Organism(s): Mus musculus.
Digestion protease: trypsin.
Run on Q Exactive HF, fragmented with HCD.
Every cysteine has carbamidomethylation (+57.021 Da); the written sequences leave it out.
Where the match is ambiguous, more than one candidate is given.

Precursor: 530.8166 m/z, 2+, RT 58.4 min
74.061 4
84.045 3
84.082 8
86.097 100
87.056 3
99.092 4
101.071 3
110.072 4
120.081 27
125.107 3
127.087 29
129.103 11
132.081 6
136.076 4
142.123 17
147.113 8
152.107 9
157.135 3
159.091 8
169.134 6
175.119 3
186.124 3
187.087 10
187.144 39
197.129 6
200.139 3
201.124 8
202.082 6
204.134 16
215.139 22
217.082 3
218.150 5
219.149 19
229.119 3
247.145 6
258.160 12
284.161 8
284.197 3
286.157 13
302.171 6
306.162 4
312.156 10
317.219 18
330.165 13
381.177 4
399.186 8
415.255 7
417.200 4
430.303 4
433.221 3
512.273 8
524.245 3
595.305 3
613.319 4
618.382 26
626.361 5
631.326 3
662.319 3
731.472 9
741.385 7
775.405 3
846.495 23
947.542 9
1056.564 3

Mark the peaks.
- y1 +K, 147.113
- y2 +G, 204.134
- y3 +I, 317.219
- y4 +I, 430.303
- y6 +ST, 618.382
- y7 +I, 731.472
- y8 +D, 846.495
- y9 +T, 947.542
- b2 +LT, 215.139
- b3 +D, 330.165
- b6 +IST, 631.326
- y1-H2O, 129.103
- y2-H2O, 186.124
- b2-H2O, 197.129
- b3-H2O, 312.156
- b5-H2O, 512.273
- b6-H2O, 613.319
- a2, 187.144
- a3, 302.171
- internal IS, 201.124
- internal TD, 217.082
- internal DI, 229.119
- internal IIG, 284.197
- internal ISTI, 415.255
- internal TDIS, 417.200
- immonium T, 74.061
- immonium K-NH3, 84.082
- immonium L/I, 86.097

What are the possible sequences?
{"LTDISTIIGK": "99%"}

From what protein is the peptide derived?
Titin (Ttn, A2ASS6), residues 8386 to 8395.